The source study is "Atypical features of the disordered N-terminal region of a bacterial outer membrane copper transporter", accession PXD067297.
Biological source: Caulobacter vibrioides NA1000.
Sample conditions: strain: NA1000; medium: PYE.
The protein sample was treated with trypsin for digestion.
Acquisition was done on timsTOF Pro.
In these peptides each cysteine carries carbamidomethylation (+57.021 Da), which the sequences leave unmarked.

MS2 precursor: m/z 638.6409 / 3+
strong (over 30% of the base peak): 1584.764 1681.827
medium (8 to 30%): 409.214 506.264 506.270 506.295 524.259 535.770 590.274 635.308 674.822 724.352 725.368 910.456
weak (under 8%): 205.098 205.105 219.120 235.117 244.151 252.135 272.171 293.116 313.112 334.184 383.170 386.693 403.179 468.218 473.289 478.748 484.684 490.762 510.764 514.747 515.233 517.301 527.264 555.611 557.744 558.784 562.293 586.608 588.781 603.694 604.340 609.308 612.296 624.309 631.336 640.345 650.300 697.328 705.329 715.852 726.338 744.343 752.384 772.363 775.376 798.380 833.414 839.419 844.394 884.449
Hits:
1. TMPHVMFGGLAHEPAYR, 99%
Chemical formula: C86H128N24O22S2 | Theoretical neutral mass: 1912.9076 Da | Explained intensity: 55% | Organism: Caulobacter vibrioides | Precursor neutral mass: 1912.901 Da | Termini: one end was not made by the enzyme
Marked peaks: 409.214 is y3 | 506.270 is y4 | 635.308 is y5 | 772.363 is y6 | 386.693 is y6^2 | 478.748 is y8^2 | 535.770 is y10^2 | 609.308 is y11^2 | 674.822 is y12^2 | 724.352 is y13^2 | 1584.764 is y14 | 1681.827 is y15 | 697.328 is b6 | 844.394 is b7 | 715.852 is y13-NH3^2 | 527.264 is b10-H2O^2 | 744.343 is b14-H2O^2 | 205.098 is a2 | 235.117 is internal PH | 334.184 is internal PHV | 612.296 is internal PHVMF